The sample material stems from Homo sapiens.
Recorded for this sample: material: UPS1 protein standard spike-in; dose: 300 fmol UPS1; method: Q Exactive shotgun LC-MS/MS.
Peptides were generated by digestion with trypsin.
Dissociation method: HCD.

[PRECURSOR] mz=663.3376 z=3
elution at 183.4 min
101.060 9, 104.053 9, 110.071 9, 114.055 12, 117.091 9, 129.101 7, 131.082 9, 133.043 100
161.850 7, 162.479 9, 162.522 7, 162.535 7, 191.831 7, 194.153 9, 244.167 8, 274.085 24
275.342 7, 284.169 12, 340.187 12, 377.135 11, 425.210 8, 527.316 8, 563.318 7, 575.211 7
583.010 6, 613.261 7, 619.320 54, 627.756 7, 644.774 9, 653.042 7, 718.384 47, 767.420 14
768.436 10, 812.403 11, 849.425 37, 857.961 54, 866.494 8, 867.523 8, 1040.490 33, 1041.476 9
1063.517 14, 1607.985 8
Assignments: 104.053 (immonium M); 110.071 (immonium H); 114.055 (b1); 129.101 (y1-H2O); 133.043 (immonium C(cam)); 274.085 (b2); 284.169 (y2); 340.187 (internal PLE); 425.210 (y7^2); 613.261 (b5); 619.320 (y5); 718.384 (y6); 812.403 (b7); 849.425 (y7); 857.961 (y15^2); 1040.490 (b9); 1063.517 (y9)
Sequence: (+42.01)-AC(+57.02)PLEKALDVMVSTFHK
Match probability: 99%
Modifications: acetylation on the N-terminus and carbamidomethylation on C2
Theoretical neutral mass: 1986.9907 Da
Bond coverage: 10 of 16
Protein's organism: Homo sapiens
Residues the ladder does not order: P3-E5, K6-A7, S13-F15, H16-K17